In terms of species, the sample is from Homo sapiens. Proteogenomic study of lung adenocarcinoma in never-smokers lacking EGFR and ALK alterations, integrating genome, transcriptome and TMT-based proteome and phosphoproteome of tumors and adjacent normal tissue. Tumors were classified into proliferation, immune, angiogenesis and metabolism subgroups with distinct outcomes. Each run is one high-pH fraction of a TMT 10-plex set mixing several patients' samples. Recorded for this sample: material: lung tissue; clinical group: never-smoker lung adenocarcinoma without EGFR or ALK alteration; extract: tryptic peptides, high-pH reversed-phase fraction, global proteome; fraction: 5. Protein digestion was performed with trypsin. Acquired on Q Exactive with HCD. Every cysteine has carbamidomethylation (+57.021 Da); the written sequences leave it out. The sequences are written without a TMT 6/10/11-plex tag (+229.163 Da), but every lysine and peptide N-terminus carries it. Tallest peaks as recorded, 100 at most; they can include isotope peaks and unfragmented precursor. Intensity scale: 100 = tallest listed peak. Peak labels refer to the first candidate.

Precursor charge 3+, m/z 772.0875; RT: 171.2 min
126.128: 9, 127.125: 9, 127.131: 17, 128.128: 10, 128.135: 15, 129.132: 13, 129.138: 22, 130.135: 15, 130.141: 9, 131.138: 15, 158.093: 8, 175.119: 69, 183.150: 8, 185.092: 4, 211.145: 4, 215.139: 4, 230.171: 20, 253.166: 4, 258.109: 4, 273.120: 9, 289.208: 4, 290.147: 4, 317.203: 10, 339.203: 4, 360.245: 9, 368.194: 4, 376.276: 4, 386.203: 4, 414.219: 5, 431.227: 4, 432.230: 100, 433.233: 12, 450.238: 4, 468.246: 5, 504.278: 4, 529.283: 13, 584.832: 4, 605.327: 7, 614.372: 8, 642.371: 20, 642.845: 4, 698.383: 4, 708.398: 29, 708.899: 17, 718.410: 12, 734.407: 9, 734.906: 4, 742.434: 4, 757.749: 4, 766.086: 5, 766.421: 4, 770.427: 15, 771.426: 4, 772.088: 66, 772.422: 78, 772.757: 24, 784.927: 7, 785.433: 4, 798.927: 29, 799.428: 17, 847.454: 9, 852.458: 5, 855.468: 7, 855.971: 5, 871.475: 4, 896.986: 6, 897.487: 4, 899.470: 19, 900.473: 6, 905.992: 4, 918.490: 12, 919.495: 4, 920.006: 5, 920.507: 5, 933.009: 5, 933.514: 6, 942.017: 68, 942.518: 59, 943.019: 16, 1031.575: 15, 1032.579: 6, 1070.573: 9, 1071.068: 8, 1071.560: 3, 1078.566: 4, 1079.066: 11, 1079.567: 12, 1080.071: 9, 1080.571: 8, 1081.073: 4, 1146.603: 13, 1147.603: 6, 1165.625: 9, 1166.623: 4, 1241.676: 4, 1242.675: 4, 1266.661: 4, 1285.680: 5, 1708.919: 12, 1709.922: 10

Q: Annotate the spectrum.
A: y1 +R at 175.119, y2 +D at 290.147, y4 +TL at 504.278, y5 +T at 605.327, y6 +I at 718.410, y7 +E at 847.454, y8 +A at 918.490, y9 +L at 1031.575, y10 +D at 1146.603, y12++ +IR at 708.398, y16++ at 942.017, b1 +S at 317.203, b2 +D at 432.230, b3 +P at 529.283, b4 +I at 642.371, b5 +Q at 770.427, b6 +E at 899.470, b8++ +IR at 584.832, b11++ +DLA at 734.407, b12++ +E at 798.927, b13++ +I at 855.468, b14++ +T at 905.992, b17++ +TLD at 1070.573, y1-NH3 at 158.093, y2-NH3 at 273.120, y3-NH3 at 386.203, y11-NH3 at 1285.680, y11-H2O++ at 642.845, y16-H2O++ at 933.009, b2-H2O at 414.219, b9-NH3 at 1266.661, b14-H2O++ at 896.986, a1 at 289.208, a4 at 614.372, a5 at 742.434, a6 at 871.475, precursor-H2O+++ at 766.086, precursor+++ at 772.088, int PI-CO at 183.150, int PI at 211.145, int IT at 215.139, int QE at 258.109, int PIQ at 339.203, int PIQE at 468.246, intact tag at 230.171, reporter ion at 126.128, reporter ion at 127.125, reporter ion at 127.131, reporter ion at 128.128, reporter ion at 128.135, reporter ion at 129.132, reporter ion at 129.138, reporter ion at 130.135, reporter ion at 130.141, reporter ion at 131.138, b2 isotope at 433.233, y12++ isotope at 708.899, b11++ isotope at 734.906, precursor-H2O+++ isotope at 766.421, b5 isotope at 771.426, precursor+++ isotope at 772.422, precursor+++ 2nd isotope at 772.757, b12++ isotope at 799.428, b13++ isotope at 855.971, b14-H2O++ isotope at 897.487, b6 isotope at 900.473, y8 isotope at 919.495, y16-H2O++ isotope at 933.514, y16++ isotope at 942.518, y16++ 2nd isotope at 943.019, y9 isotope at 1032.579, b17++ isotope at 1071.068, y10 isotope at 1147.603

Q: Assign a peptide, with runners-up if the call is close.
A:
1) SDPIQEIRDLAEITTLDR - almost certain, 99%

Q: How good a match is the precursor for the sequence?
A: With a calculated m/z of 772.0866, the error comes to +1.2 ppm.

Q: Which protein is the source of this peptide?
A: Endoplasmic reticulum resident protein 44 (ERP44, Q9BS26), residues 141 to 158.

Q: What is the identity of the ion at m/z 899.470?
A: The ion b6 gives the peak at m/z 899.470; it corresponds to the first 6 residues (SDPIQE), charge 1+.

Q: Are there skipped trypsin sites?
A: 1 found, after R8.